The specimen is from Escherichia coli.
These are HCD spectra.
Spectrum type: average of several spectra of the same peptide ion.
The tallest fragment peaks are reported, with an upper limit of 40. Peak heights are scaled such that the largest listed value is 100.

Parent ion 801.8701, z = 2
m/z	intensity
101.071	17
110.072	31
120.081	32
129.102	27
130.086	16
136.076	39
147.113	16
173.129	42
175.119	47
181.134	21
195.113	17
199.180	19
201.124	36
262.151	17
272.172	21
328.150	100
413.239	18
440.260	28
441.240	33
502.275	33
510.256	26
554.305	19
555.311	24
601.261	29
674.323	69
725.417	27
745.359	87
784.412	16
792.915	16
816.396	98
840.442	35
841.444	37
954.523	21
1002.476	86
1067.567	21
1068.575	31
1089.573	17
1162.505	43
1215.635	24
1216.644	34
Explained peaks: 175.119 (y1); 502.275 (y4); 674.323 (y6); 745.359 (y7); 816.396 (y8); 1002.476 (y9); 1162.505 (y10); 328.150 (b3); 441.240 (b4); 601.261 (b5); 195.113 (b2-18); 413.239 (a4); 101.071 (immonium Q)
Proposed peptide: [+42.0106]-IGDLC[+57.0215]WAAGDQQAR
P(correct): 0.99
Theoretical neutral mass: 1601.7256 Da | Bond coverage: 8 of 13 | Residues the ladder does not order: I1-D3, G9-D10, Q11-A13